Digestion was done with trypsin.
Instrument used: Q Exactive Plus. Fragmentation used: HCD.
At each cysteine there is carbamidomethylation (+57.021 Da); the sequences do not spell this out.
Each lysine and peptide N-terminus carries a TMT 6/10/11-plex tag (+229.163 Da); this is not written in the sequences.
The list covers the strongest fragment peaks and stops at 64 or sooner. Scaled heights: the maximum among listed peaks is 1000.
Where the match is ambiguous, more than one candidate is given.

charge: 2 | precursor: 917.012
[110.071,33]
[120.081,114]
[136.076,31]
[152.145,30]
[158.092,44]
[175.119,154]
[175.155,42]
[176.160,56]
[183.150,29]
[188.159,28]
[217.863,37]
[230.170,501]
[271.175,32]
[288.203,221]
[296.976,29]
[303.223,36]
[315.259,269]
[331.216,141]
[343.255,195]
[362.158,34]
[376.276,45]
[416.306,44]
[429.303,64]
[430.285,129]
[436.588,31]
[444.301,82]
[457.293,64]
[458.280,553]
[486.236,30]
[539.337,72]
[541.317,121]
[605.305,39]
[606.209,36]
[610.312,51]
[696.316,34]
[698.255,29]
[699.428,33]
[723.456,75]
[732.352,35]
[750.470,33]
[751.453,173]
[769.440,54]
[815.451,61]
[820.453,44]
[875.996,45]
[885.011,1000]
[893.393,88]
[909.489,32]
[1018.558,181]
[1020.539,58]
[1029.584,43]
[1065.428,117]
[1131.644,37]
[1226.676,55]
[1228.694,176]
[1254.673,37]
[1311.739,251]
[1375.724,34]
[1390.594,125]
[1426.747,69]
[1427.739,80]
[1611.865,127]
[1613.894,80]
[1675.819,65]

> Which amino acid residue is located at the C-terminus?
R, arginine.

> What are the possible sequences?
{"IN(deam)M(ox)PIPTFASLNLR": "99%"}

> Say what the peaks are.
120.08 -> immonium F; 158.09 -> y(1)-NH3; 175.12 -> y(1); 230.17 -> whole tag; 271.18 -> y(2)-NH3; 288.20 -> y(2); 315.26 -> a(1); 343.26 -> b(1); 430.29 -> a(2); 458.28 -> b(2); 541.32 -> b(3)-CH4SO; 605.31 -> b(3); 751.45 -> b(5)-CH4SO; 815.45 -> b(5); 820.45 -> y(7); 885.01 -> precursor-CH4SO++; 1018.56 -> y(9); 1131.64 -> y(10); 1228.69 -> y(11); 1311.74 -> y(12)-CH4SO; 1375.72 -> y(12)

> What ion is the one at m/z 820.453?
Ion y(7) is the peak at m/z 820.453: the last 7 residues (FASLNLR), charge 1+.

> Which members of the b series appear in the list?
b1, b2, b3 and b5.

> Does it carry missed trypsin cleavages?
Missed sites: 0.

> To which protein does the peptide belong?
Vimentin (VIM, P09654), residues 405 to 418 (shared; other genes: 1).